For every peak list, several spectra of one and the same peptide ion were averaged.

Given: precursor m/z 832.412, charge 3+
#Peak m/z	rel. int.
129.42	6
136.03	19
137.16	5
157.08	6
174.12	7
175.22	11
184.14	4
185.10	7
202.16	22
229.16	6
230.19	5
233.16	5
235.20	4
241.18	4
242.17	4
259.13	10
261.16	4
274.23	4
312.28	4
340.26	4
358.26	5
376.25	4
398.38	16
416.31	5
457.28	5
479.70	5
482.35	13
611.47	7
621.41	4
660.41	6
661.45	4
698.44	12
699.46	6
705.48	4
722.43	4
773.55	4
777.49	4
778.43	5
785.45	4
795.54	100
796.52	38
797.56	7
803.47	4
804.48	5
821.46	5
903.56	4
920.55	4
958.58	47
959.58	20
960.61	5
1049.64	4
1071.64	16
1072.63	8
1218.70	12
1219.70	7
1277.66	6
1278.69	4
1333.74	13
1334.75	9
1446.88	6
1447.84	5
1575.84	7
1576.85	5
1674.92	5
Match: NSGFSTQVVELDFLYPSEGIHR
Confidence in the match: high, 99%
Modified residues: none
Formula: C112H167N29O36
Calculated monoisotopic mass: 2494.2129 Da
Explained intensity: 81%
Residues whose order the peaks leave open: N1-S2, F4-Q7, G19-I20
Matched peaks: 136.03 imm(Y) | 174.12 a2 | 175.22 y1 | 184.14 b2-18 | 185.10 b2-17 | 202.16 b2 | 241.18 b3-18 | 259.13 b3 | 312.28 y2 | 398.38 y7^2 | 482.35 y4 | 611.47 y5 | 698.44 y6 | 699.46 y6 13C | 722.43 b7 | 777.49 y7-18 | 778.43 y7-17 | 795.54 y7 | 796.52 y7 13C | 803.47 b8-18 | 804.48 b8-17 | 821.46 b8 | 903.56 b9-17 | 920.55 b9 | 958.58 y8 | 959.58 y8 13C | 1049.64 b10 | 1071.64 y9 | 1072.63 y9 13C | 1218.70 y10 | 1219.70 y10 13C | 1277.66 b12 | 1278.69 b12 13C | 1333.74 y11 | 1334.75 y11 13C | 1446.88 y12 | 1447.84 y12 13C | 1575.84 y13 | 1576.85 y13 13C | 1674.92 y14

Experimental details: Sample origin: Zea mays. Note that fragmentation was by HCD. The fragment scans are low resolution (about ±0.5 m/z).